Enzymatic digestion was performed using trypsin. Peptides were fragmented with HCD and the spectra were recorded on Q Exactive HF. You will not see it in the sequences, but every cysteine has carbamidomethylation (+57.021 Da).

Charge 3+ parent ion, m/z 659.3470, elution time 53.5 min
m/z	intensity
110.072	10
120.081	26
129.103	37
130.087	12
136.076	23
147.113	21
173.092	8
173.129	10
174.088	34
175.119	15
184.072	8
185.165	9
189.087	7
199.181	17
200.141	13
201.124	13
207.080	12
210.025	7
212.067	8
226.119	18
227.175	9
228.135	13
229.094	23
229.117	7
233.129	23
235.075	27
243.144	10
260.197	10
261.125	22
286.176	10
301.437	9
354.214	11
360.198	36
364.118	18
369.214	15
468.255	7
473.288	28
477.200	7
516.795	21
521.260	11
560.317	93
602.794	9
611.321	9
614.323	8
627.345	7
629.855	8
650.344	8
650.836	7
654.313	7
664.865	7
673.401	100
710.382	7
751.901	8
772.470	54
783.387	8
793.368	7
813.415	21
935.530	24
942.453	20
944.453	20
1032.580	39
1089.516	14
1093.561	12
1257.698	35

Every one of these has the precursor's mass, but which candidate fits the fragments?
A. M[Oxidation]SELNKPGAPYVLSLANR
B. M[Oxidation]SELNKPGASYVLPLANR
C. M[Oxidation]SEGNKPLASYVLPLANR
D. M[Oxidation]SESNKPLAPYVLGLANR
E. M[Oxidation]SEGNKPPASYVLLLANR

Option A, M[Oxidation]SELNKPGAPYVLSLANR. b and y ions matched in the spectrum: 16 for A, 10 for B, 8 for C, 5 for D and 5 for E.

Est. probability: 99%
Interpreted peaks:
Y immonium: 136.076
LS-CO internal: 173.129
y1: 175.119
LN-CO internal: 200.141
LS internal: 201.124
a2: 207.080
PGA internal: 226.119
LN internal: 228.135
PY-CO internal: 233.129
b2: 235.075
NK internal: 243.144
PY internal: 261.125
KPGA internal: 354.214
y3: 360.198
b3: 364.118
y4: 473.288
b4: 477.200
y9++: 516.795
b10++: 521.260
y5: 560.317
b11++: 602.794
y6: 673.401
y7: 772.470
y8: 935.530
b9: 944.453
y9: 1032.580
y12: 1257.698